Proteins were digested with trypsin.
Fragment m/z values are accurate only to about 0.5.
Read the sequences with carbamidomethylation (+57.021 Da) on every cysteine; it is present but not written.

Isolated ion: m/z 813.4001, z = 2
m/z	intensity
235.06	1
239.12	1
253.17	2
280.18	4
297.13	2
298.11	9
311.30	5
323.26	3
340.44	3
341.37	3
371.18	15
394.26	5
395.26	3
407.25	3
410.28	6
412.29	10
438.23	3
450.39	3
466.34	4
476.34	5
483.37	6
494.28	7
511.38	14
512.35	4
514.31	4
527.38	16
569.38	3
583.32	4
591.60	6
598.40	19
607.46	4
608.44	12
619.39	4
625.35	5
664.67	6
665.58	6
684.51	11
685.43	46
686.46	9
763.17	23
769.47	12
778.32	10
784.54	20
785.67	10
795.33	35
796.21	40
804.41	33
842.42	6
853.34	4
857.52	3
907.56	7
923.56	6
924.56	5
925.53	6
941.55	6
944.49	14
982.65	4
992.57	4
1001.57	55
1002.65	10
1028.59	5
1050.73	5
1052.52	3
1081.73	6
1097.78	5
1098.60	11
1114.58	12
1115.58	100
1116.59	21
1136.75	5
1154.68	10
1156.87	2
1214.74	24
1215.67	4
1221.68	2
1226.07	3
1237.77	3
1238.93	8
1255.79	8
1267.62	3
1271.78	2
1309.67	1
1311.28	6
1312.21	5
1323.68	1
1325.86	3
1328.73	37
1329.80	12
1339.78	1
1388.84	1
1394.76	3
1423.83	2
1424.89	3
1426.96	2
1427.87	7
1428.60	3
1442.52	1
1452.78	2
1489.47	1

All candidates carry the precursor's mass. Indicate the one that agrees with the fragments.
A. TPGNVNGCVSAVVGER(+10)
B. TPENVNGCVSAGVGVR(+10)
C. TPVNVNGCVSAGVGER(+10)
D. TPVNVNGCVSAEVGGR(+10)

Final answer: C, TPVNVNGCVSAGVGER(+10). b and y ions that find a matching peak: 9 for A, 3 for B, 24 for C and 20 for D.

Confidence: 99%
Interpreted peaks:
b3-H2O: 280.18
y2-NH3: 297.13
b3: 298.11
y3: 371.18
b4-H2O: 394.26
b4: 412.29
a5: 483.37
b5-NH3: 494.28
b5: 511.38
b5 13C: 512.35
y5: 527.38
y6: 598.40
b6-H2O: 607.46
b6-NH3: 608.44
b6: 625.35
y7: 685.43
y7 13C: 686.46
y15++: 763.17
y8: 784.54
y8 13C: 785.67
parent-H2O++: 804.41
b8: 842.42
b9-H2O: 923.56
b9: 941.55
y9: 944.49
y10: 1001.57
y10 13C: 1002.65
b10: 1028.59
y11-NH3: 1098.60
y11: 1115.58
y11 13C: 1116.59
y12: 1214.74
y12 13C: 1215.67
b13-H2O: 1237.77
b13: 1255.79
y13: 1328.73
y13 13C: 1329.80
b15-H2O: 1423.83
y14: 1427.87